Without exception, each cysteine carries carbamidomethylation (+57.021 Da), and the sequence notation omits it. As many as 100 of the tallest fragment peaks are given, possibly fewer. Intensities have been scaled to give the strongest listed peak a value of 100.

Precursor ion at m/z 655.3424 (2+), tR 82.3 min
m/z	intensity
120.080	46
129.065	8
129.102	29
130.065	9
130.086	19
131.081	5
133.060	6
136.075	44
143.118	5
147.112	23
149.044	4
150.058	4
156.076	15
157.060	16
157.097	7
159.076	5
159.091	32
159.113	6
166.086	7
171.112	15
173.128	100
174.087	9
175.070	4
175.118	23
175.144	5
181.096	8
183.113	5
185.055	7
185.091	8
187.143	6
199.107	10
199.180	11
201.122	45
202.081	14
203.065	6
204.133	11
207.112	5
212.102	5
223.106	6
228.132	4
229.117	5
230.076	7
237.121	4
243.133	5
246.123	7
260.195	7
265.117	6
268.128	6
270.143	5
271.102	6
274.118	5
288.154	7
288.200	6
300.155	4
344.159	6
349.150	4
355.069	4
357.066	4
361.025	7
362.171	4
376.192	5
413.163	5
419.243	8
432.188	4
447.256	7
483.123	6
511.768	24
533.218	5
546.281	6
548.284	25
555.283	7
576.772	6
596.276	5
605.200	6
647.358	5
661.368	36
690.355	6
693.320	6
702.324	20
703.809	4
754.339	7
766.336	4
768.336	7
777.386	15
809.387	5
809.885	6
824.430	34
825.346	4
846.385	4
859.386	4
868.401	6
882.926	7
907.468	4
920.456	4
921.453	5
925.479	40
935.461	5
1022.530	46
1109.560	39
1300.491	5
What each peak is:
y1 +R: 175.118
y3 +LM: 419.243
y4 +E: 548.284
y5 +I: 661.368
y6 +Y: 824.430
y7 +T: 925.479
y8 +P: 1022.530
y8²⁺: 511.768
y9 +S: 1109.560
y9²⁺: 555.283
b2 +SL: 201.122
b3 +S: 288.154
y7-H2O: 907.468
y9-H2O²⁺: 546.281
b2-H2O: 183.113
b3-H2O: 270.143
a2: 173.128
int. SP-CO: 157.097
int. PT-CO: 171.112
int. PT-H2O: 181.096
int. SP: 185.091
int. PT: 199.107
int. TY-CO: 237.121
int. IE: 243.133
int. TY: 265.117
int. PTY-H2O: 344.159
int. PTY: 362.171
imm. Y: 136.075
Proposed peptide: SLSPTYIELMR (prob. 0.99)
Theoretical neutral mass: 1308.6748 Da; Precursor error: -3.5 ppm; Cleavages seen: 8 of 10; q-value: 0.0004; Measured neutral mass: 1308.670 Da; Residues whose order the peaks leave open: S1-L2, L9-M10

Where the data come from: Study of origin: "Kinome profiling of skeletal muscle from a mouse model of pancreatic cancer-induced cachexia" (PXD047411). The sample originates from Mus musculus. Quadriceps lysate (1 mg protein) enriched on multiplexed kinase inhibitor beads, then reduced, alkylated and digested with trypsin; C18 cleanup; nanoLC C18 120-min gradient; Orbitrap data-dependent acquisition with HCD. Sample details: strain: C57BL/6J; material: quadriceps muscle; extract: multiplexed kinase inhibitor bead enrichment. Protease used: trypsin. Acquisition details: instrument Q Exactive HF, fragmentation HCD.